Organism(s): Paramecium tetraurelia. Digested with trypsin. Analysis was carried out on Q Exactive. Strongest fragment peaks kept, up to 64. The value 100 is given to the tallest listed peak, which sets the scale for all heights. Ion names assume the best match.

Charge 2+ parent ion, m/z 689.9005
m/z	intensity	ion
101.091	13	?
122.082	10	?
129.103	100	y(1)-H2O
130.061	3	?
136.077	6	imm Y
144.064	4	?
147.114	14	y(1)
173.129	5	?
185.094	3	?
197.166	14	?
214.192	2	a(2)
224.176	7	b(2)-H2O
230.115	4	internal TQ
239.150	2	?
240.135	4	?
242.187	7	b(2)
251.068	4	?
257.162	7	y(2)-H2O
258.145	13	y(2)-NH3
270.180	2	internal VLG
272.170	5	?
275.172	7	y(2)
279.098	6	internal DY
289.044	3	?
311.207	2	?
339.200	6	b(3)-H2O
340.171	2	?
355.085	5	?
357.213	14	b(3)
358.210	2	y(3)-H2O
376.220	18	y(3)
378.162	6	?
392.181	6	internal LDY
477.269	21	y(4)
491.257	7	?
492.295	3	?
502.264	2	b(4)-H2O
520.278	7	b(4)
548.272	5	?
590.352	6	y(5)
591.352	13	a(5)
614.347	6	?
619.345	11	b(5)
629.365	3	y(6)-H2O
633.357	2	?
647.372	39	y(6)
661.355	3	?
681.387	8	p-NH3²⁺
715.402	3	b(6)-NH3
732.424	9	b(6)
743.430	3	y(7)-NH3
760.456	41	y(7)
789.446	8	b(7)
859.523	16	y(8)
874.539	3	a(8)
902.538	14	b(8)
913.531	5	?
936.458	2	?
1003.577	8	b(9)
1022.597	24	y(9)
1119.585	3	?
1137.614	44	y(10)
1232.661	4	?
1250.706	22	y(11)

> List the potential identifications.
KLDYVLGLTTQK, 99%

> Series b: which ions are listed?
b2, b3, b4, b5, b6, b7, b8 and b9.